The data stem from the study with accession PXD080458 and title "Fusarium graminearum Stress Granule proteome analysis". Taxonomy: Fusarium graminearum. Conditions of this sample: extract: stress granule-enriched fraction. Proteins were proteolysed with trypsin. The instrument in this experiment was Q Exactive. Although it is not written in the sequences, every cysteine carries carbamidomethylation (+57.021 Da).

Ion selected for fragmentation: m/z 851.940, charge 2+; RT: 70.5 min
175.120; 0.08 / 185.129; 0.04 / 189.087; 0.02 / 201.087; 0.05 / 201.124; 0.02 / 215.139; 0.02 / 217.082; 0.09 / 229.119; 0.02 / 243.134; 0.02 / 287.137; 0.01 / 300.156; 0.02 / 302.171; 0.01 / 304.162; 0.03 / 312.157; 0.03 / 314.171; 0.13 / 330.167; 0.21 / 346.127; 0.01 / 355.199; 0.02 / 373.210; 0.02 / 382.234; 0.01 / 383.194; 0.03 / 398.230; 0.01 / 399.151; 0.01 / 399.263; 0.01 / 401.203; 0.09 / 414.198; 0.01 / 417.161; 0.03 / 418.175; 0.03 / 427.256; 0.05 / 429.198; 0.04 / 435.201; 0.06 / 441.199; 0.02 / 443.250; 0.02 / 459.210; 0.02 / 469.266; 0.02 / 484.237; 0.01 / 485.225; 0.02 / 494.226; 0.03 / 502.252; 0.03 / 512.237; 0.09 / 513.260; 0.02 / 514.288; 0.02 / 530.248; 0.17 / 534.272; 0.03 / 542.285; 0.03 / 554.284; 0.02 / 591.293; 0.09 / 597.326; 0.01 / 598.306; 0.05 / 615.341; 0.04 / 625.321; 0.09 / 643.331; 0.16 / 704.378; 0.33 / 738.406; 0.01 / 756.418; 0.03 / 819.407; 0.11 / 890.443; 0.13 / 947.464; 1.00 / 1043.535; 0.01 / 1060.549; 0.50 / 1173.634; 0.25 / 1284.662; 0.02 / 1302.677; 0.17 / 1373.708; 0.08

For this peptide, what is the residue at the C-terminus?
It is arginine (R).

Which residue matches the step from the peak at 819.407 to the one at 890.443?
A difference of 71.036 is observed; it matches alanine (A), residue mass 71.037.

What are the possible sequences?
TDLAELIGADLGVMER
Confidence: 99%
Close rivals: -

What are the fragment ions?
{"175.120": "y1", "185.129": "internal LA", "189.087": "a2", "201.087": "internal AE", "201.124": "internal DL-CO", "215.139": "internal EL-CO", "217.082": "b2", "229.119": "internal DL", "243.134": "internal EL", "287.137": "y2-NH3", "300.156": "internal DLA", "302.171": "a3", "304.162": "y2", "312.157": "b3-H2O", "314.171": "internal LAE", "330.167": "b3", "373.210": "a4", "383.194": "b4-H2O", "401.203": "b4", "418.175": "y3-NH3", "427.256": "internal LAEL", "429.198": "internal DLAE", "435.201": "y3", "502.252": "a5", "512.237": "b5-H2O", "530.248": "b5", "534.272": "y4", "591.293": "y5", "615.341": "a6", "625.321": "b6-H2O", "643.331": "b6", "704.378": "y6", "738.406": "b7-H2O", "756.418": "b7", "819.407": "y7", "890.443": "y8", "947.464": "y9", "1060.549": "y10", "1173.634": "y11", "1284.662": "y12-H2O", "1302.677": "y12", "1373.708": "y13"}

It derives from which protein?
CobW/HypB/UreG nucleotide-binding domain-containing protein (FUG_LOCUS72893, A0A2H3GDX8, Gibberella zeae), residues 184 to 199.